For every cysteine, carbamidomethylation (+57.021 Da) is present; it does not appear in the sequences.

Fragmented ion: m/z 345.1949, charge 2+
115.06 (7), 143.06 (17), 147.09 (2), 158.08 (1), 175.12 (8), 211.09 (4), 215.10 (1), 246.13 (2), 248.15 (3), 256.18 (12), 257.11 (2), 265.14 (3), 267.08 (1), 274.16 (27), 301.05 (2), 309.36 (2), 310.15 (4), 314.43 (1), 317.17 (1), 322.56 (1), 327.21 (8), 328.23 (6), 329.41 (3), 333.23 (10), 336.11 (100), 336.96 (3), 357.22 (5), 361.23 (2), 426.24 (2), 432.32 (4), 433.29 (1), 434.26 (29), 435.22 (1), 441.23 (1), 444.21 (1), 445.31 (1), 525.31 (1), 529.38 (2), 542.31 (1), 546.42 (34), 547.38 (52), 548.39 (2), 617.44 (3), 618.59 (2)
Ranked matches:
  AALTADK 95%
PTMs: none
Formula: C29H52N8O11
Monoisotopic mass: 688.3756 Da
Error: -0.4 ppm
Bonds covered: 3 of 6
Species: Mus musculus
Observed mass: 688.375 Da
Order not shown by the fragments: A5-K7
Identified fragments: 336.11 = parent-H2O 2+, 547.38 = y5, 434.26 = y4, 274.16 = y5 2+, 143.06 = b2, 256.18 = b3, 333.23 = y3, 115.06 = a2, 357.22 = b4, 548.39 = y5 M+1, 435.22 = y4 M+1

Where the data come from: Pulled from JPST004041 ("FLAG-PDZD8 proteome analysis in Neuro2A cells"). Organism(s): Mus musculus. Anti-FLAG immunopurification from whole cell extracts, SDS-PAGE with silver staining, shotgun LC-MS/MS on an LTQ Orbitrap. The sample: strain: Neuro2A; material: cells; extract: anti-FLAG immunoprecipitate, SDS-PAGE. The digest was prepared with trypsin. Spectra from LTQ Orbitrap. MS2 resolution: low (0.5 m/z tolerance).